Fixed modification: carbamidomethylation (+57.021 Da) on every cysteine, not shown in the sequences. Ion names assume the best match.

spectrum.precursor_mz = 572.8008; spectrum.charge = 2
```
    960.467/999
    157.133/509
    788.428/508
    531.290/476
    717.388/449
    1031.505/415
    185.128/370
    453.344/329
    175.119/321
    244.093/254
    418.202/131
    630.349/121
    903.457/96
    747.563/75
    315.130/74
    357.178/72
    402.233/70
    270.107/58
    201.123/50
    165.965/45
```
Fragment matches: 175.119 y1, 418.202 y3, 531.290 y4, 630.349 y5, 717.388 y6, 788.428 y7, 903.457 y8, 960.467 y9, 1031.505 y10, 185.128 b2, 357.178 b4, 157.133 a2, 244.093 QD internal, 315.130 AGDA internal
Top hit: LAGDASVLQDR
Posterior probability: 99%
Chemical formula: C47H81N15O18; Error: -1.2 ppm; Intensity explained: 88%; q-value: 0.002; Neutral mass: 1143.587 Da; Specificity: one end was not made by the enzyme

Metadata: Proteins were digested with trypsin. The instrument used was Q Exactive.